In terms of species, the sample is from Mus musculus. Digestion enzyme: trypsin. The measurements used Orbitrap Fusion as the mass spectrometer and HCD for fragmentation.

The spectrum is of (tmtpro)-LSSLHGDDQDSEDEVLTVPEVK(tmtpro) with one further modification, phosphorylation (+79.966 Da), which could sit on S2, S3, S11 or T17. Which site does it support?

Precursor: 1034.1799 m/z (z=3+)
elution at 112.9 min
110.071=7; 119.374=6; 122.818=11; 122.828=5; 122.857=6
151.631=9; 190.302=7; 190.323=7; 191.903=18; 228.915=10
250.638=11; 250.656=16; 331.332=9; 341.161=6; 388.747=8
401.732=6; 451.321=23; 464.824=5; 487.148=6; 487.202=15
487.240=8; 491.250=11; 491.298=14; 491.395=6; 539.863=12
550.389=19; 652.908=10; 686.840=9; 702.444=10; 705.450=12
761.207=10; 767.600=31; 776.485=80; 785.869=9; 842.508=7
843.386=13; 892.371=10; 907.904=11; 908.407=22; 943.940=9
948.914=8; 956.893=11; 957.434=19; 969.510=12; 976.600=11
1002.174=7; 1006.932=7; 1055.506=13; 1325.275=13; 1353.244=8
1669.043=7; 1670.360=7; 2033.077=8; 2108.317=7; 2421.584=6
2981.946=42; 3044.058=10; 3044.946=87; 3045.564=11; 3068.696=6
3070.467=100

(tmtpro)-LSSLHGDDQDS(ph)EDEVLTVPEVK(tmtpro), with S11 as the site. b13(2+) at 892.371, b14(2+) at 956.893 and y6 at 976.600 can be explained by S11 but not by T17. Take b10(2+) at 686.840, b4 at 705.450 and b5 at 842.508: this evidence fits S11 and not S3. The signal assigned to b10(2+) at 686.840, b4 at 705.450 and b5 at 842.508 is compatible with S11 and not with S2.

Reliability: 0.99
Peak labels:
110.07	H immonium
388.75	y4(2+)
451.32	y1
550.39	y2
686.84	b10(2+)
705.45	b4
776.49	y4
785.87	b12-98(2+)
842.51	b5
843.39	b13-98(2+)
892.37	b13(2+)
907.90	b14-98(2+)
908.41	b14-98(2+) 13C
956.89	b14(2+)
957.43	b15-98(2+)
976.60	y6